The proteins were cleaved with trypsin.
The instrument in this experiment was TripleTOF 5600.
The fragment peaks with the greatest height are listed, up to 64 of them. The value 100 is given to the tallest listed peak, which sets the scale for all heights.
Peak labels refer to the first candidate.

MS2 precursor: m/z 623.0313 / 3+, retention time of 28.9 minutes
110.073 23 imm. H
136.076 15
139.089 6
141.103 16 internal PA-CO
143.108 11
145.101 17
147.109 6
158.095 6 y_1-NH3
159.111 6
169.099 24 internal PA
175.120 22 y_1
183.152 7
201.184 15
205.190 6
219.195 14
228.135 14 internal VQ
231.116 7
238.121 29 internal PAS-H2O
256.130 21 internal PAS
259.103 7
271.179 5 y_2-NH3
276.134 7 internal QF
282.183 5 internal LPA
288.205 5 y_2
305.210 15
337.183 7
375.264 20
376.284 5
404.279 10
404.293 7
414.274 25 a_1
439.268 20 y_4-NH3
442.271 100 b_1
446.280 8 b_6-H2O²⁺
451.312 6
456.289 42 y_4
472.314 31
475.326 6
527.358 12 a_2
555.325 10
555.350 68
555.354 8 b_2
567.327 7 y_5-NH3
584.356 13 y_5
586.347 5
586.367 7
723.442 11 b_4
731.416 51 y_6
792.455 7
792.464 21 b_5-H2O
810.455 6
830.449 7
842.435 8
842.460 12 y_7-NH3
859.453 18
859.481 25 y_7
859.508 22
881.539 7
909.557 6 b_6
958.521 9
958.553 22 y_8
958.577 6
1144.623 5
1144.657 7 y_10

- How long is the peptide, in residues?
  It has 14 residues.

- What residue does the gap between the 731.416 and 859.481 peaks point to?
  The gap comes to 128.065. The residue that fits is glutamine (Q), residue mass 128.059.

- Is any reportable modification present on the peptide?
  Yes. The peptide carries the following: an iTRAQ 8-plex tag on the N-terminus.

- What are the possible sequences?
  [+304.2054]-HLPASVVQFQPALR [high, 99%]

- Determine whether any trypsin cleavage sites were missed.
  Missed sites: 0.

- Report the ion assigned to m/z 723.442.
  It is b_4 at m/z 723.442: the first 4 residues (HLPA), charge 1+.

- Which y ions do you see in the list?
  y1, y2, y4, y5, y6, y7, y8 and y10.